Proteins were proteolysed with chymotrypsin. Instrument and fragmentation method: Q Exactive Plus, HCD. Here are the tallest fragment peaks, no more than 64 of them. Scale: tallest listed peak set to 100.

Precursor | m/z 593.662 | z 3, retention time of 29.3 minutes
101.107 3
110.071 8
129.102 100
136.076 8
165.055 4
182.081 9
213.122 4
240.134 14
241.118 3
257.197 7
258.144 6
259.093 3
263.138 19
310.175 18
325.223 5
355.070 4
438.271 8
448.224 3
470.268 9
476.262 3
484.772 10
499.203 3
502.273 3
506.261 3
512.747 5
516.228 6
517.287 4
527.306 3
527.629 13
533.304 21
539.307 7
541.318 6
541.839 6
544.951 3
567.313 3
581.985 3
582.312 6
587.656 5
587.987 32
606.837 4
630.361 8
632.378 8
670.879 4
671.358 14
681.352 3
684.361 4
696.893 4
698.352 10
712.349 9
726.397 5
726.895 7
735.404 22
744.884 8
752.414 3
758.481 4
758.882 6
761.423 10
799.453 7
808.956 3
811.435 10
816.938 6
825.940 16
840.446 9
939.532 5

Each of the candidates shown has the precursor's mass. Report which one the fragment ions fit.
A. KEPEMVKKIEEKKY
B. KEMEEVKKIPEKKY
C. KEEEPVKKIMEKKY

C; KEEEPVKKIMEKKY.

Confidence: 99%
Assignments:
101.107	a1
136.076	immonium Y
182.081	y1
240.134	b2-18
241.118	b2-17
257.197	internal-KK
258.144	b2
259.093	internal-EE
310.175	y2
325.223	internal-PVK
438.271	y3
470.268	y7^2
476.262	b8-17^2
484.772	b8^2
499.203	b4-17
502.273	internal-KIME
516.228	b4
541.318	b9^2
567.313	y4
587.656	prec-18^3
587.987	prec-17^3
606.837	b10^2
632.378	y10^2
671.358	b11^2
696.893	y11^2
698.352	y5
712.349	b6
726.397	b12-18^2
726.895	b12-17^2
735.404	b12^2
752.414	y12-18^2
761.423	y12^2
799.453	b13^2
811.435	y6
816.938	y13-18^2
825.940	y13^2
840.446	b7
939.532	y7